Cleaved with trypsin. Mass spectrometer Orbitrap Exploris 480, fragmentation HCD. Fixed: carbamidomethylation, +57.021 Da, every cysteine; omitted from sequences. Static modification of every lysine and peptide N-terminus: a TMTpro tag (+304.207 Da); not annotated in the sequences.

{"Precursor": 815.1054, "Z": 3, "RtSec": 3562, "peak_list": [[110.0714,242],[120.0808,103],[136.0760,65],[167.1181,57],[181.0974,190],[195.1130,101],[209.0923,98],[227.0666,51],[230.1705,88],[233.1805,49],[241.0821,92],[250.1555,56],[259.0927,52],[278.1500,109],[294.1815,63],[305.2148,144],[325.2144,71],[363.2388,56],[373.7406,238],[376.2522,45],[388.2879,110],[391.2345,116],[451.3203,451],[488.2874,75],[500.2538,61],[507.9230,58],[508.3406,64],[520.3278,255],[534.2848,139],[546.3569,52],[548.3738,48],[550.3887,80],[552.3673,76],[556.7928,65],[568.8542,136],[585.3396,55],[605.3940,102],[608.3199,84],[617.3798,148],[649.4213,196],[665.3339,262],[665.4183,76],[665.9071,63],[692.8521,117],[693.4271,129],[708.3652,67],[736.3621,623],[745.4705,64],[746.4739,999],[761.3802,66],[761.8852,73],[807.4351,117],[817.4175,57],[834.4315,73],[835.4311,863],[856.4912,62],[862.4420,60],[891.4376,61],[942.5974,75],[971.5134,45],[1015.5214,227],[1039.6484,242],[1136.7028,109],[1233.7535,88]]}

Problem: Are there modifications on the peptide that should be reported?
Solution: Yes, the peptide has phosphorylation on T7.

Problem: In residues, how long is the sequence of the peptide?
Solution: 17 amino acid residues.

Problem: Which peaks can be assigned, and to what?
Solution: 167.1181 is internal PP-CO; 195.1130 is internal PP; 294.1815 is internal PPV; 305.2148 is whole tag; 325.2144 is y3++; 373.7406 is y4++; 391.2345 is internal PPPV; 451.3203 is y1; 488.2874 is internal PPPPV; 520.3278 is y7++; 534.2848 is b2; 552.3673 is y2; 568.8542 is y8++; 585.3396 is internal PPPPPV; 617.3798 is y9++; 649.4213 is y3; 665.9071 is y10++; 708.3652 is a4; 736.3621 is b4; 746.4739 is y4; 807.4351 is a5; 817.4175 is b5-H2O; 835.4311 is b5; 942.5974 is y6; 1015.5214 is b7-H3PO4; 1039.6484 is y7; 1136.7028 is y8; 1233.7535 is y9

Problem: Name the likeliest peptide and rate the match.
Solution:
  NDMAVPT(ph)PPPPPVPPTK (very high)

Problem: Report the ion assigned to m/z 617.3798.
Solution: m/z 617.3798: y9++, the last 9 residues (PPPPVPPTK), charge 2+.

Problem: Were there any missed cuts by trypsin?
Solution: None were missed.

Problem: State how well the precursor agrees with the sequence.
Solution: Calculated m/z: 815.1032; error: +2.6 ppm.